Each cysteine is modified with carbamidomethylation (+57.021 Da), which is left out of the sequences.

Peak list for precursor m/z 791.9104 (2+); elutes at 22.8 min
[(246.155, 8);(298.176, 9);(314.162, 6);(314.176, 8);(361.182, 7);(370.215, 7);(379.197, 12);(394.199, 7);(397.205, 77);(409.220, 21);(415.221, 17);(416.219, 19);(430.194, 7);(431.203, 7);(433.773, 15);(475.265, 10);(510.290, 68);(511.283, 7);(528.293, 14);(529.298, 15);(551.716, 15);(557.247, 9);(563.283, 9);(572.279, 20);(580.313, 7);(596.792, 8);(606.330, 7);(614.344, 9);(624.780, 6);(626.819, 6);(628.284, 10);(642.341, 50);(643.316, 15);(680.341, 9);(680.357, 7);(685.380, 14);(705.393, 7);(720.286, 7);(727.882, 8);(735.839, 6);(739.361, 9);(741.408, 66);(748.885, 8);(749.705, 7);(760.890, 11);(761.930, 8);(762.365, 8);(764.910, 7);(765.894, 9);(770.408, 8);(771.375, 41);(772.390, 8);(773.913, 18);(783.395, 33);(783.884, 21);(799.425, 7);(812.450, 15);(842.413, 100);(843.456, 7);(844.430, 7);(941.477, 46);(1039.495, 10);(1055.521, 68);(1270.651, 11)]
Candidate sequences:
1. [Delta:H(2)C(2)]-VSTTLNVAQAYYAR (prob. 0.90)
Mods: an acetaldehyde adduct on the N-terminus
Theoretical neutral mass: 1581.8151 Da
Precursor mass error: -5.6 ppm
Share of listed intensity explained: 62%
Protein's organism: Homo sapiens
Measured neutral mass: 1581.806 Da
Residues whose order the peaks leave open: V1-T3, A13-R14
Peak labels:
  246.155 y2+
  314.176 b3+
  397.205 b4-H2O+
  409.220 y3+
  415.221 b4+
  510.290 b5-H2O+
  528.293 b5+
  572.279 y4+
  614.344 a6+
  626.819 y11-NH3++
  642.341 b6+
  643.316 y5+
  741.408 b7+
  771.375 y6+
  783.395 precursor-NH3++
  812.450 b8+
  842.413 y7+
  941.477 y8+
  1055.521 y9+

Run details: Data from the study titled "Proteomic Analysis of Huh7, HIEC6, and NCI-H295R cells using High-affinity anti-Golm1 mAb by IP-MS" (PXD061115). The sample was prepared from Homo sapiens. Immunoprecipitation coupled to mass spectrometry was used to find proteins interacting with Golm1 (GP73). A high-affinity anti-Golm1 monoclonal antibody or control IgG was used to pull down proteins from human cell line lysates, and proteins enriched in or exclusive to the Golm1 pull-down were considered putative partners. Sample details: strain: HIEC-6; treatment: anti-Golm1 (GP73) antibody pull-down; extract: immunoprecipitation. The protease here was trypsin. Spectra from Bruker Daltonics timsTOF series.